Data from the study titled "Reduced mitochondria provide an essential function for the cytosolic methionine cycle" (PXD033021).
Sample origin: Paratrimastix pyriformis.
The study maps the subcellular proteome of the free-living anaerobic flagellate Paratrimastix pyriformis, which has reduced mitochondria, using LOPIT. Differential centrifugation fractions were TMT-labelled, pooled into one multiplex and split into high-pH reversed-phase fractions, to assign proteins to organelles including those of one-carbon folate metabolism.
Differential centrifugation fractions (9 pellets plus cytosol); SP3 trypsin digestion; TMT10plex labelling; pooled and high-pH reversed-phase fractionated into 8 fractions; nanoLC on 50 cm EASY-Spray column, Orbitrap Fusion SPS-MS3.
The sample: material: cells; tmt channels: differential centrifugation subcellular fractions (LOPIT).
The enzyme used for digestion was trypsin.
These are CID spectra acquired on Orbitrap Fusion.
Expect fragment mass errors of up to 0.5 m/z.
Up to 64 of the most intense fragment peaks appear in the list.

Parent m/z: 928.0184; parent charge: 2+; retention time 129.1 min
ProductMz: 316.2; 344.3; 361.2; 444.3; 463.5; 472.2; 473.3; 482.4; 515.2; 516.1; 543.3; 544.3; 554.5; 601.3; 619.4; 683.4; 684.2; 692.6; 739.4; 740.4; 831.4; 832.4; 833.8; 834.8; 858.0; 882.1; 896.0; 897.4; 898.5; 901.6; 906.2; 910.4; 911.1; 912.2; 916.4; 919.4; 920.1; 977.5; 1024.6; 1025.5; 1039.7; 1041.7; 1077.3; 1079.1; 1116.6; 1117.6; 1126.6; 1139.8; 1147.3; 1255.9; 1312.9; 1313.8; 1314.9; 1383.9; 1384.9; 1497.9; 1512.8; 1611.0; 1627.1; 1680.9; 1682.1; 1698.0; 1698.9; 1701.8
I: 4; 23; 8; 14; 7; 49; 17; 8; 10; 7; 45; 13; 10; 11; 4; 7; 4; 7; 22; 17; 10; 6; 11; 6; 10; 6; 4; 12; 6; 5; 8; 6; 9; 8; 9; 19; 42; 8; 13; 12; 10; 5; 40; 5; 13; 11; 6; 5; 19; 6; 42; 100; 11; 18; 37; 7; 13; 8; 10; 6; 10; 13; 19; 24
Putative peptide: (+229.16)-NQAPVWVTEELLAR
ID confidence: 99%
Mods: a TMT 6/10/11-plex tag on the N-terminus | Chemical formula: C81[13C]4H136N21[15N]O24 | Calculated monoisotopic mass: 1854.0202 Da | Mass error: +1.1 ppm | Backbone bonds with an ion: 7 of 13 | From protein: N-acetylglucosamine-1-phosphotransferase subunits alpha/beta (PAPYR_7031, A0ABQ8UGE0) | Position in protein: 926-939 | Residues the ladder does not order: P4-V5, W6-V7, T8-E9, E10-A13
Peak annotations: 316.2 a1 | 344.3 b1 | 444.3 a2 | 472.2 b2 or y4 | 515.2 a3 | 543.3 b3 | 544.3 b3 M+1 | 601.3 y5 | 683.4 y12-H2O++ | 692.6 y12++ | 739.4 b5 | 831.4 y7 | 832.4 y7 M+1 | 897.4 a6 | 919.4 p-H2O++ | 1024.6 b7 | 1116.6 y9 | 1117.6 y9 M+1 | 1312.9 y11 | 1383.9 y12 or b10 | 1680.9 b13